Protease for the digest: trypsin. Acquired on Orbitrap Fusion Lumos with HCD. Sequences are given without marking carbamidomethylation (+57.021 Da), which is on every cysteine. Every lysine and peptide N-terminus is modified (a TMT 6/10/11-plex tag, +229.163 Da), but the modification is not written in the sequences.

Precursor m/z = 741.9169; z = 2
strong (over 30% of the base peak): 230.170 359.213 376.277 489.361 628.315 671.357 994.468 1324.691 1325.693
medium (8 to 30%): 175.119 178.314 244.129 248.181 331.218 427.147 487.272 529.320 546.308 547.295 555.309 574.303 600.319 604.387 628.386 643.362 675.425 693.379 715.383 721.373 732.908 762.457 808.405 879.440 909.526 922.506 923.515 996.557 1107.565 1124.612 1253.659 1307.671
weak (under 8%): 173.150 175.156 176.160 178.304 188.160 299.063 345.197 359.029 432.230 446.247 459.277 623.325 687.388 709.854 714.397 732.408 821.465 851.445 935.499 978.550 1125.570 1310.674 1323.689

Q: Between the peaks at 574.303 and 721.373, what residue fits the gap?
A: The residue matching the gap of 147.070 is phenylalanine (F), residue mass 147.068.

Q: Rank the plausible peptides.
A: EQSFSADLK - almost certain, 99%

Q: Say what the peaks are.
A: 489.361 is y2+, 230.170 is whole tag, 994.468 is b7+, 376.277 is y1+, 359.213 is b1+, 487.272 is b2+, 996.557 is y7+, 721.373 is b4+, 762.457 is y5+, 574.303 is b3+, 732.908 is precursor-H2O++, 604.387 is y3+, 808.405 is b5+, 909.526 is y6+, 331.218 is a1+, 1124.612 is y8+, 675.425 is y4+, 693.379 is a4+, 879.440 is b6+, 546.308 is a3+, 459.277 is a2+, 851.445 is a6+, 978.550 is y7-H2O+